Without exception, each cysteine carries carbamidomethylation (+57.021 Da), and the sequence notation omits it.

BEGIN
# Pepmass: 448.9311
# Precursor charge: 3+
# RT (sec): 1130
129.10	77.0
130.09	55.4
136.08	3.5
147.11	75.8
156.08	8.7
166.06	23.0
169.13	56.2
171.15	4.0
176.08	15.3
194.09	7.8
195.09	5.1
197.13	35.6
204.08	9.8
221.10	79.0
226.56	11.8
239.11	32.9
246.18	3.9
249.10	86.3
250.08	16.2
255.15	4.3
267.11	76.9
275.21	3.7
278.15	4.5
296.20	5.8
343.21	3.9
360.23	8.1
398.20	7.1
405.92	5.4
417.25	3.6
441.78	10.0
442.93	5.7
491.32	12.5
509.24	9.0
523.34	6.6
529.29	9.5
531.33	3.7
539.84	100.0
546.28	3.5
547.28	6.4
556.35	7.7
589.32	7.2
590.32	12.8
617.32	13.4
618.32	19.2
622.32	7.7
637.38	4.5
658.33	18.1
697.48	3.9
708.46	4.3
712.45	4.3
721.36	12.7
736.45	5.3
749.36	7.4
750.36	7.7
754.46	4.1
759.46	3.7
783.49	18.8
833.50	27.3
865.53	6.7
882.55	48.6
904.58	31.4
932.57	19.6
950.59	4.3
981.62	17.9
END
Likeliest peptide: EHPVVARPVGGVK
Confidence: 99%
PTMs: none
Precursor mass error: +3.0 ppm
Explained intensity: 63%
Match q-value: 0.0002
Protein's organism: Fervidobacterium pennivorans
Neutral mass: 1343.771 Da
Residues whose order the peaks leave open: P8-G11
Peak labels:
129.10: y1-H2O
130.09: y1-NH3
147.11: y1
169.13: int(PV-CO)
197.13: int(PV)
239.11: a2
246.18: y2
249.10: b2-H2O
267.11: b2
296.20: int(PVV)
360.23: y11+++
405.92: y12+++
441.78: y9++
442.93: precursor-H2O+++
491.32: y10++
523.34: int(PVVAR)
531.33: y11-NH3++
539.84: y11++
556.35: y6
712.45: y7
783.49: y8
865.53: y9-NH3
882.55: y9
981.62: y10

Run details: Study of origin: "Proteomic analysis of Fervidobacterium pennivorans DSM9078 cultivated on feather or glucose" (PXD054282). Species of origin: Fervidobacterium pennivorans DSM 9078. Sample details: strain: DSM 9078; genome: CP003260. Proteolysis: trypsin. The instrument used was Orbitrap Exploris 480.